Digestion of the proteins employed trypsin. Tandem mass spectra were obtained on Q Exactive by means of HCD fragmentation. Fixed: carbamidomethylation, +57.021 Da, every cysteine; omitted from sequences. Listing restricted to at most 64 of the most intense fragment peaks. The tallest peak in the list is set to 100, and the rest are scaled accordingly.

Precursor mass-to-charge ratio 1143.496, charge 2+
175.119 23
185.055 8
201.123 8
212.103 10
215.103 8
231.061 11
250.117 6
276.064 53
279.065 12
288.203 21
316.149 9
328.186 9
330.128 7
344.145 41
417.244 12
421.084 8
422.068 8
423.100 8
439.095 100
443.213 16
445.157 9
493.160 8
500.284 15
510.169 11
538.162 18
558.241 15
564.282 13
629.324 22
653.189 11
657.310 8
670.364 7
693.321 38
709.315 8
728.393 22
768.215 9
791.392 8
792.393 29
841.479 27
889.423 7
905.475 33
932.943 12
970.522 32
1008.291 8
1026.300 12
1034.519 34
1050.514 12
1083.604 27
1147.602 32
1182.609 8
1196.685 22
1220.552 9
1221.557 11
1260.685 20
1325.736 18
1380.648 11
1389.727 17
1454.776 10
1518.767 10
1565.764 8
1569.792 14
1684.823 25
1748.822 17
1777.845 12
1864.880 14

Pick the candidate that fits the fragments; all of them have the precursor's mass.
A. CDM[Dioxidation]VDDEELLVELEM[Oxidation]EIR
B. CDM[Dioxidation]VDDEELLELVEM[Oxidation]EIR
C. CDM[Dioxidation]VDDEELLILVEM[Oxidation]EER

Answer: B

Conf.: 0.90
Assignments: {"b3": 439.095, "b2": 276.064, "y5": 693.321, "y8": 1034.519, "y7": 905.475, "y8-CH4SO": 970.522, "y9": 1147.602, "y6": 792.393, "y9-CH4SO": 1083.604, "y7-CH4SO": 841.479, "y14-CH4SO": 1684.823, "y1": 175.119, "y5-CH4SO": 629.324, "y10-CH4SO": 1196.685, "y6-CH4SO": 728.393, "y2": 288.203, "y10": 1260.685, "y11-CH4SO": 1325.736, "b4": 538.162, "y14": 1748.822, "y11": 1389.727, "y4-CH4SO": 500.284, "y13-CH4SO": 1569.792, "y4": 564.282, "internal DM[Dioxidation]": 279.065, "b8": 1026.300, "y3": 417.244, "internal DD": 231.061, "a4": 510.169, "b5": 653.189, "y12-CH4SO": 1454.776, "y12": 1518.767, "b6": 768.215, "internal DM[Dioxidation]VD": 493.160, "internal VD": 215.103, "b8-H2O": 1008.291, "b3-H2O": 421.084, "internal VDD": 330.128}